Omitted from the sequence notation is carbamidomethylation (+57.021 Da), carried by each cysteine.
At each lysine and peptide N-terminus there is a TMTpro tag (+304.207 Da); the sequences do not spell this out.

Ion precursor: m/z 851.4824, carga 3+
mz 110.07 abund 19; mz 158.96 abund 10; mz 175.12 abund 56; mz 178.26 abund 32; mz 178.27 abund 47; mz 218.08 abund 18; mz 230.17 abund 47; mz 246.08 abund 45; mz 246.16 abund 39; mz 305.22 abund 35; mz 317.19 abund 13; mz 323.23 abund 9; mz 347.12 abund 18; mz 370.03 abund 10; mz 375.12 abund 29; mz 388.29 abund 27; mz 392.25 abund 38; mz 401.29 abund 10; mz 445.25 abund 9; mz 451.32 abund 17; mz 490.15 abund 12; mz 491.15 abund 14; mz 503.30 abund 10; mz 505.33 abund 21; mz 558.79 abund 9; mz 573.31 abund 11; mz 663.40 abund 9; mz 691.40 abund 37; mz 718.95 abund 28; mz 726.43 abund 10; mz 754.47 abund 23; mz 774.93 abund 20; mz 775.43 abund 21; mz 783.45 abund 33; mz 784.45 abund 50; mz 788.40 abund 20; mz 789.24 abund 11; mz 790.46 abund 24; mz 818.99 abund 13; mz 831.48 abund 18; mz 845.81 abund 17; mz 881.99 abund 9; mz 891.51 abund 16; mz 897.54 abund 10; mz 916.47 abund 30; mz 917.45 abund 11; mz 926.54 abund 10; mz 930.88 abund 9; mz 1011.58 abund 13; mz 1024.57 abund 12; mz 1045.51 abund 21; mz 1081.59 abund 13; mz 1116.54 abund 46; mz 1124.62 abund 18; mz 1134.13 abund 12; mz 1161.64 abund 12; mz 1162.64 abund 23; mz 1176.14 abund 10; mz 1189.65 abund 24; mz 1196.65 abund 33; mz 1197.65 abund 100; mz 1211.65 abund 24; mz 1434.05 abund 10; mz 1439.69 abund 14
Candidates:
1. SIGEVTLKAEQSQQQAAR (confidence 0.99)
Cleavages seen: 16 of 17 | Protein's organism: Mus musculus | Precursor neutral mass: 2551.425 Da
Interpreted peaks:
175.12: y1
1116.54: y10
246.16: y2
392.25: b1
691.40: b4
305.22: intact tag
916.47: y8
718.95: b8^2
790.46: b5
754.47: b9^2
775.43: y11^2 13C
1045.51: y9
505.33: b2
774.93: y11^2
788.40: y7
831.48: y12^2
845.81: prec-NH3^3
891.51: b6
317.19: y3
818.99: b10^2
1024.57: y16^2
573.31: y5
926.54: b12^2
663.40: a4
445.25: y4
881.99: y13^2

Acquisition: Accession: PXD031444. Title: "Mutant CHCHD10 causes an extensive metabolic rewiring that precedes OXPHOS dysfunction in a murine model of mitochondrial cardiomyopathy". organism=Mus musculus. The sample: material: heart. Protease used: trypsin. Setup: Orbitrap Fusion Lumos, HCD.